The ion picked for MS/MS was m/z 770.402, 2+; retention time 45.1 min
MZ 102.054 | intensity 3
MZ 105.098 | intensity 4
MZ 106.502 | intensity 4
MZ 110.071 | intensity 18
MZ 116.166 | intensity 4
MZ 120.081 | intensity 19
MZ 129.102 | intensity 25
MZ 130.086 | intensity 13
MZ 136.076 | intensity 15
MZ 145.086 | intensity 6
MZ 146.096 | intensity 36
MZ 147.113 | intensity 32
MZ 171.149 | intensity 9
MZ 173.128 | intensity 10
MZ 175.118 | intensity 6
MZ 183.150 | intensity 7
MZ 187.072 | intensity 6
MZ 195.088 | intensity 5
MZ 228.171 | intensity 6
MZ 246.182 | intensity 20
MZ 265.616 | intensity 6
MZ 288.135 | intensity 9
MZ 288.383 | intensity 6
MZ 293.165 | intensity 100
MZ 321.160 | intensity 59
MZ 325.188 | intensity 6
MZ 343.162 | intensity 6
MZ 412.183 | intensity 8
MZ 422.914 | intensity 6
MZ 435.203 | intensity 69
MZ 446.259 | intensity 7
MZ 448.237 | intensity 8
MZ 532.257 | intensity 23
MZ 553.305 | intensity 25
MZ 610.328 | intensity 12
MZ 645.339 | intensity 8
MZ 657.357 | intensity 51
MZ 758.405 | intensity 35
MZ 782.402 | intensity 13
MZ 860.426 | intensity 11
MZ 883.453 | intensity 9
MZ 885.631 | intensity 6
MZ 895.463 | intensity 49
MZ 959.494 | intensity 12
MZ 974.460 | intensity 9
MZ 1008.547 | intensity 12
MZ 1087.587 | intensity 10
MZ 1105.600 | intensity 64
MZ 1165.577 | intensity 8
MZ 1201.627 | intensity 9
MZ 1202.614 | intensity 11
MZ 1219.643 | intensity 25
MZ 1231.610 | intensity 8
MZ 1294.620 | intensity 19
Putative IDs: {"(+26)-FFNPIHTPNAEVK": "85%"}
Mods: an acetaldehyde adduct on the N-terminus
Explained intensity: 84%
Bond coverage: 10 of 12
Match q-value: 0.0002
Peak assignments:
- immonium E, 102.054
- immonium H, 110.071
- immonium F, 120.081
- y1-18, 129.102
- y1-17, 130.086
- a1, 146.096
- y1, 147.113
- y2-18, 228.171
- y2, 246.182
- a2, 293.165
- b2, 321.160
- internal NPI, 325.188
- internal PNAE, 412.183
- b3, 435.203
- y4, 446.259
- y8(2+), 448.237
- b4, 532.257
- y10(2+), 553.305
- y11(2+), 610.328
- b5, 645.339
- y6, 657.357
- y7, 758.405
- b6, 782.402
- b7, 883.453
- y8, 895.463
- y9, 1008.547
- y10-18, 1087.587
- y10, 1105.600
- b10, 1165.577
- y11-18, 1201.627
- y11-17, 1202.614
- y11, 1219.643
- b11, 1294.620

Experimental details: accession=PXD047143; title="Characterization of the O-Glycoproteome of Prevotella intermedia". The sample was sourced from Prevotella intermedia ATCC 25611 = DSM 20706. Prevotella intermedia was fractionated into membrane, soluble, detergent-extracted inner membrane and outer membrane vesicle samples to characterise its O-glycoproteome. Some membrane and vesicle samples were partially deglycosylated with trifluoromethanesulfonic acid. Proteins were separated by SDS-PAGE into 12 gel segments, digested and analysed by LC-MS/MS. Sample details: strain: ATCC 25611. The proteins had been digested by trypsin. For these measurements the instrument was Orbitrap Fusion Lumos.